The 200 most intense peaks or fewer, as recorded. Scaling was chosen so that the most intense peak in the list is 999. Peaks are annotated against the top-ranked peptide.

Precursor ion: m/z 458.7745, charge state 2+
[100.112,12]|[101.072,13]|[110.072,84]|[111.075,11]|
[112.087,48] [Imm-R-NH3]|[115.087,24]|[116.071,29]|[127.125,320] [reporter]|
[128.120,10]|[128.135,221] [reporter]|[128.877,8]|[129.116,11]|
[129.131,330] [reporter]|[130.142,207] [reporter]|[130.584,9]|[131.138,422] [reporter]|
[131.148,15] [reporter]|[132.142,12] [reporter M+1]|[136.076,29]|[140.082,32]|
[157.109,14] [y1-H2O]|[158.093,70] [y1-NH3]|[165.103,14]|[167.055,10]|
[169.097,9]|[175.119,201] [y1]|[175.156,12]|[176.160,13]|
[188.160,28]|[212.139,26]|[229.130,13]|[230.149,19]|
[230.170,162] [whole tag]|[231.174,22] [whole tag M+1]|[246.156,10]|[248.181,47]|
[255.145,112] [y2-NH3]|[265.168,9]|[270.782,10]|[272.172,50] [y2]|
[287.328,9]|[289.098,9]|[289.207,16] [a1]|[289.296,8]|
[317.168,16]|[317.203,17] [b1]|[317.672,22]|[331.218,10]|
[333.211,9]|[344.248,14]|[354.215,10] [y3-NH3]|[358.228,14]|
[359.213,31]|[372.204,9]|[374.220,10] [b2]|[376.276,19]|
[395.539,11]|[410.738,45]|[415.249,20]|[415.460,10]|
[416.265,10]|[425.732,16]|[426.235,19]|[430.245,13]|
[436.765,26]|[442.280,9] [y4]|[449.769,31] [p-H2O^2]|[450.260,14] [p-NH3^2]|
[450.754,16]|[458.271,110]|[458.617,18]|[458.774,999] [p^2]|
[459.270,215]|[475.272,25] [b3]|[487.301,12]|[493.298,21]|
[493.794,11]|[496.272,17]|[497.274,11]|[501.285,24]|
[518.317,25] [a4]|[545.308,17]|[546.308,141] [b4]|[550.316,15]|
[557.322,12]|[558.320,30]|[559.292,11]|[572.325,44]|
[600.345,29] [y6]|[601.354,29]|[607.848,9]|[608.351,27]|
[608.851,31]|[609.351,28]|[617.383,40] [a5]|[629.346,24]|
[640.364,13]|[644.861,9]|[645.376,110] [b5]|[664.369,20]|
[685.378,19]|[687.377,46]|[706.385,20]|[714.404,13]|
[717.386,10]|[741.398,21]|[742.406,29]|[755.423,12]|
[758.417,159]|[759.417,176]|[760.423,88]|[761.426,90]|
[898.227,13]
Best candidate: [+229.1629]-SGTAVPR, good, 95%
Modifications: a TMT 6/10/11-plex tag on the N-terminus; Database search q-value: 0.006; Source protein: Phosphatidylinositol-4-phosphate 5-kinase type 1 alpha (PIP5K1A, A0A8V1ALV9); Residues: 461-467; Protein's organism: Gallus gallus

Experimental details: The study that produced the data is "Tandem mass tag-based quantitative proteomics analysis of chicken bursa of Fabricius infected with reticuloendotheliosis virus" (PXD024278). Taxonomy: Gallus gallus. Experimental condition: strain: specific-pathogen-free chicken; material: bursa of Fabricius; fraction: 5. The proteins were cleaved with trypsin. The fragmentation method was HCD, and the measurements were made on Q Exactive Plus.